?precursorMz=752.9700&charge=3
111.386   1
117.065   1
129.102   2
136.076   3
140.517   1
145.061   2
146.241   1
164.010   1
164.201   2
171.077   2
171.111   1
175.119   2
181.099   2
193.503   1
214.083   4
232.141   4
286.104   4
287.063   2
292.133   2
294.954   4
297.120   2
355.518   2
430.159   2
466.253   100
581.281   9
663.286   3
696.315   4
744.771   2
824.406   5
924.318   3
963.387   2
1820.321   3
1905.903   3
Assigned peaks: 175.12 -> y1 +R | 232.14 -> y2 +G | 466.25 -> y4 +PH | 581.28 -> y5 +D | 696.32 -> y6 +D | 824.41 -> y7 +K | 145.06 -> b2 +GS | 214.08 -> b3-H2O | 430.16 -> b5-H2O | 117.07 -> a2 | 292.13 -> int. YQ | 136.08 -> imm Y
Top hit: GSSTDYQESM(ox)DTDKDDPHGR
Certainty: 0.90
Lower-ranked matches: none
Monoisotopic mass: 2255.8873 Da; Backbone bonds with an ion: 7 of 19; Taxon: Homo sapiens; Measured neutral mass: 2255.888 Da; Stretches of unproven order: G1-S2, S3-D13, P17-H18

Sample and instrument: The sample material stems from Homo sapiens. The peptides result from digestion with trypsin. The fragments were produced by HCD.